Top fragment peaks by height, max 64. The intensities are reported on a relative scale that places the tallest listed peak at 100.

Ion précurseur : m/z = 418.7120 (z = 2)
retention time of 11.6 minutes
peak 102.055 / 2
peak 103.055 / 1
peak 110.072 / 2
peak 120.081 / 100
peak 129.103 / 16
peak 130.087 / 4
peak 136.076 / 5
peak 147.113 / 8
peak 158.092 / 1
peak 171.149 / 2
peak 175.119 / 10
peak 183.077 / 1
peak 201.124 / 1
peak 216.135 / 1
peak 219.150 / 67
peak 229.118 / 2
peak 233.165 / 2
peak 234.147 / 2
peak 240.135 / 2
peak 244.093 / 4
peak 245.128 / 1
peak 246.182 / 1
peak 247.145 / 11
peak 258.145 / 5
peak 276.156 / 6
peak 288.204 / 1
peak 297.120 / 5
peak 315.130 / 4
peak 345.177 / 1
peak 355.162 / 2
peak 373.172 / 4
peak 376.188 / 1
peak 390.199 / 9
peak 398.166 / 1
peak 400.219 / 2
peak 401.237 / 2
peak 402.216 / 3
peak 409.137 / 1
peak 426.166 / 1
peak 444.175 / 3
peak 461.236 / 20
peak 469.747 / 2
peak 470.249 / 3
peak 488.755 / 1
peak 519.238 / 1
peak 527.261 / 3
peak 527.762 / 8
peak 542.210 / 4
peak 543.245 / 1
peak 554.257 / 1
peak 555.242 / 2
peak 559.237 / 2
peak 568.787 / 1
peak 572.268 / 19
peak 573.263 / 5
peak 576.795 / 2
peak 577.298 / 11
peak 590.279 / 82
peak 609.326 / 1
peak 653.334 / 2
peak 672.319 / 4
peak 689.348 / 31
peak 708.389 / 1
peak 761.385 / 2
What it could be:
1) FVEANEK, secure
Modifications: none | Formula: C37H57N9O13 | Monoisotopic mass: 835.4076 Da | Protein match: Methyl-coenzyme M reductase subunit alpha (mcrA, Q6LWZ5) | Location: 42-48 | Taxon: Methanococcus maripaludis | Observed mass: 835.409 Da | Peptide ends: one end was not made by the enzyme | Order taken from the database: none
Identified fragments: 147.113 (y1); 276.156 (y2); 390.199 (y3); 461.236 (y4); 590.279 (y5); 689.348 (y6); 345.177 (y6^2); 247.145 (b2); 376.188 (b3); 129.103 (y1-H2O); 130.087 (y1-NH3); 258.145 (y2-H2O); 373.172 (y3-NH3); 572.268 (y5-H2O); 672.319 (y6-NH3); 219.150 (a2); 201.124 (int VE-CO); 229.118 (int VE); 244.093 (int NE); 297.120 (int EAN-H2O); 315.130 (int EAN); 444.175 (int EANE); 102.055 (immonium E); 120.081 (immonium F)

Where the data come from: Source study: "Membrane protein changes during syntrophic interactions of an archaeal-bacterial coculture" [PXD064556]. Species listed for the study: Nitratidesulfovibrio vulgaris str. Hildenborough and Methanococcus maripaludis S2. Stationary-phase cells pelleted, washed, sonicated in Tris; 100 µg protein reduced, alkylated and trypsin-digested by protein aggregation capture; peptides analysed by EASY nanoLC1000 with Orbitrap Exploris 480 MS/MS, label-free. Sample details: treatment: monoculture; material: whole cells; medium: CCMA medium, anaerobic, 37 °C; time: stationary phase. Peptides were produced with trypsin as the protease. Instrument: Orbitrap Exploris 480 (fragmentation by HCD).